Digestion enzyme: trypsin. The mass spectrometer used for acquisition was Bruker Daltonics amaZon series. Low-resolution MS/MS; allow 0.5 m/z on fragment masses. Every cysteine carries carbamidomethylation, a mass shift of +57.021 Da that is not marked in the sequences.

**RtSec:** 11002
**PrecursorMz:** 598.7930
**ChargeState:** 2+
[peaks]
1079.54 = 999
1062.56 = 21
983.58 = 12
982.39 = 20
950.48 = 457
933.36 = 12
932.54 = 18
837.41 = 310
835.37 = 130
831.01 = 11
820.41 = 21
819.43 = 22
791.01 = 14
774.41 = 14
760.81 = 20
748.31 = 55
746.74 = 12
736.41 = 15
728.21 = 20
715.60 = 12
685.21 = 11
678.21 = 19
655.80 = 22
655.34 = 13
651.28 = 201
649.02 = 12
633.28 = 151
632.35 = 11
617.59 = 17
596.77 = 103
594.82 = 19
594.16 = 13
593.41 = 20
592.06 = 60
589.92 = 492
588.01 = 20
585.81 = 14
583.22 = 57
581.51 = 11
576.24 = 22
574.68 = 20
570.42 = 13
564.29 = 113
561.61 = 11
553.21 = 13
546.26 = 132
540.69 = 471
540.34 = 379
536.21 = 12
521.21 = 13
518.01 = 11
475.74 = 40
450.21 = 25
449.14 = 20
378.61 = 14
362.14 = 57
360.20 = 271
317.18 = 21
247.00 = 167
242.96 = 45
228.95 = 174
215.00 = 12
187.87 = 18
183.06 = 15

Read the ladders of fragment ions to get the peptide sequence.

With a charge of 2+, the precursor at m/z 598.7930 amounts to 1195.571 Da as a neutral molecule.

We read the y series from the C-terminus, starting from water plus a proton (19.018):
y2 247.00: +227.98 = a gap consistent with D + L/I, or E + V, or M + P, or N + N
y3 360.20: +113.20 = L/I
y4 546.26: +186.06 = W
y5 633.28: +87.02 = S
y6 748.31: +115.03 = D
y7 835.37: +87.06 = S
y8 982.39: +147.02 = F
MH+ exceeds the last y ion by 214.19, corresponding to a gap consistent with D + V, or L/I + T

Reading the b ions from the N-terminus, with a proton (1.007) as the start:
b? 362.14: +361.13 = an unresolved gap
b? 564.29: +202.15 = a gap consistent with A + M, or D + S, or T + T
b? 651.28: +86.99 = S
b? 837.41: +186.13 = W
b? 950.48: +113.07 = L/I
b? 1079.54: +129.06 = E
Final b -> MH+ less water: 99.03 = V

Result: [214.19 Da]FSDSWLEV, incomplete where a mass is shown. Mass does not tell L from I, so L stands for either.

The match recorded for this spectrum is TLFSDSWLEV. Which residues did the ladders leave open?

214.19 = TL (calculated 214.132)
Total: 1195.576 Da calculated, 1195.571 Da from the precursor.

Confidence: high, 99%
Fragment assignments: b(9) 1079.54 | prec-H2O²⁺ 589.92 | b(8) 950.48 | b(7) 837.41 | y(3) 360.20 | b(6) 651.28 | y(2) 247.00 | y(5) 633.28 | y(4) 546.26 | y(7) 835.37 | b(5) 564.29 | b(3) 362.14 | y(6) 748.31 | b(7)-H2O 819.43 | b(9)-NH3 1062.56 | y(8) 982.39 | y(8) iso1 983.58